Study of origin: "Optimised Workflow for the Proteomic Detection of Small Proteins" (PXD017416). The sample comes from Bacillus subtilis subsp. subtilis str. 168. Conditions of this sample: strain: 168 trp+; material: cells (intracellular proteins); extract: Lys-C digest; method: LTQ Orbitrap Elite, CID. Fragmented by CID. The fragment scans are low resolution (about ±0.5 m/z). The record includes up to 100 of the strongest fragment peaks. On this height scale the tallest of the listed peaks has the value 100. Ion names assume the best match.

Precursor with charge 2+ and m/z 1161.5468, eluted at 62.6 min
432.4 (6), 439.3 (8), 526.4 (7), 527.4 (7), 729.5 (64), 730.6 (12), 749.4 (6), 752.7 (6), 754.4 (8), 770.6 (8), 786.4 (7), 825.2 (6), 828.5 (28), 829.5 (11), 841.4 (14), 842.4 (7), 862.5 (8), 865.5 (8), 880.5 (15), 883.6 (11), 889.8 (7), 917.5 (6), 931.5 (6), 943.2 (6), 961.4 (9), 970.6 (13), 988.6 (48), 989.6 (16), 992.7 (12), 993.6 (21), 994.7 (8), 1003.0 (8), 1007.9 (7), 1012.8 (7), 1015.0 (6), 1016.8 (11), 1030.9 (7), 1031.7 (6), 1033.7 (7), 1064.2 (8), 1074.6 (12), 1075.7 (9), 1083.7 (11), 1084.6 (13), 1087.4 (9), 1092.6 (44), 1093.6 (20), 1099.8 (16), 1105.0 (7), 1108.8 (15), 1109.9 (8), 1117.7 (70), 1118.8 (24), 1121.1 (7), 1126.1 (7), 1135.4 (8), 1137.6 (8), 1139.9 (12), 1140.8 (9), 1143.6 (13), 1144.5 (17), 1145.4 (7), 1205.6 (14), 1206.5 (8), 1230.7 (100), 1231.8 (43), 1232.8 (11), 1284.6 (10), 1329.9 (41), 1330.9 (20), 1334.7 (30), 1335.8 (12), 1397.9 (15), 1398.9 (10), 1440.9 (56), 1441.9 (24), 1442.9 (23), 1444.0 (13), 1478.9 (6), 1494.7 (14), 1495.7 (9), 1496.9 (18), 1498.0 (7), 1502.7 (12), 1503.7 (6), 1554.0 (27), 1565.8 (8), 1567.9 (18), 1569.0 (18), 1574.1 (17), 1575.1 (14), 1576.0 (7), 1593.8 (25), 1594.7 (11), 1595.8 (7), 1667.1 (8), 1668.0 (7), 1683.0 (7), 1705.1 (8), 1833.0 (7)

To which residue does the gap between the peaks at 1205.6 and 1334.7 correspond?
The gap comes to 129.1. The residue that fits is glutamate (E), residue mass 129.0.

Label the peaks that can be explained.
432.4 = y4, 729.5 = y7, 730.6 = y7 iso1, 749.4 = b7, 828.5 = y8, 829.5 = y8 iso1, 880.5 = b8, 970.6 = y9-H2O, 988.6 = y9, 989.6 = y9 iso1, 993.6 = b9, 994.7 = b9 iso1, 1074.6 = b10-H2O, 1075.7 = b10-H2O iso1, 1092.6 = b10, 1093.6 = b10 iso1, 1117.7 = y10, 1118.8 = y10 iso1, 1205.6 = b11, 1206.5 = b11 iso1, 1230.7 = y11, 1231.8 = y11 iso1, 1329.9 = y12, 1330.9 = y12 iso1, 1334.7 = b12, 1335.8 = b12 iso1, 1442.9 = y13, 1444.0 = y13 iso1, 1494.7 = b13, 1495.7 = b13 iso1, 1565.8 = a14, 1574.1 = y14, 1575.1 = y14 iso1, 1593.8 = b14, 1594.7 = b14 iso1, 1705.1 = y15, 1833.0 = y17

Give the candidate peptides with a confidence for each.
C[Carbamidomethyl]EEAGAMMLVLEC[Carbamidomethyl]VPAELTAK
Confidence: very high
Other candidates: none in contention

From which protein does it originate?
3-methyl-2-oxobutanoate hydroxymethyltransferase (panB, P52996), residues 170 to 190.